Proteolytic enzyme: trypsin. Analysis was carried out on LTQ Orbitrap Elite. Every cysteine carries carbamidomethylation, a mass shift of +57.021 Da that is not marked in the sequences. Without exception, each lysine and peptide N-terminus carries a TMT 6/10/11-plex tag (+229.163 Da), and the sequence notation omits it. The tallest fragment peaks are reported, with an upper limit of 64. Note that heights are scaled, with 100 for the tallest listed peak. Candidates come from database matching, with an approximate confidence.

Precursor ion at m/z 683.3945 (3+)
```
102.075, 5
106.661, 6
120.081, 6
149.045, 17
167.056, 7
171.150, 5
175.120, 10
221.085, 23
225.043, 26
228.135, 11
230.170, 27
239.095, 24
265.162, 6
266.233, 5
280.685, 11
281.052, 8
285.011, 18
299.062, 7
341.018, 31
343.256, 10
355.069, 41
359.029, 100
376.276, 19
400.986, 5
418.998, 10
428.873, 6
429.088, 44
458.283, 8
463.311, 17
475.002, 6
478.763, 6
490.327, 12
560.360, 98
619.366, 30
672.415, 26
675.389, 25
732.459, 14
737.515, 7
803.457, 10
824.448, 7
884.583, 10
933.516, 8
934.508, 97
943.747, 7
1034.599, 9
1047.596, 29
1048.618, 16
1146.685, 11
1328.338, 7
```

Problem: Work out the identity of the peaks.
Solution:
y1 376.276
y2 463.311
y3 560.360
y3++ 280.685
y4 675.389
y5 803.457
b1 343.256
b2 490.327
b3 619.366
b4 732.459
b6 934.508
b7 1047.596
imm. F 120.081
whole tag 230.170

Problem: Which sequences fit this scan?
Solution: LFEISDIVVQDPSK - 99%

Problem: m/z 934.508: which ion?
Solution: At m/z 934.508 the ion is b6, which denotes the first 6 residues (LFEISD), charge 1+.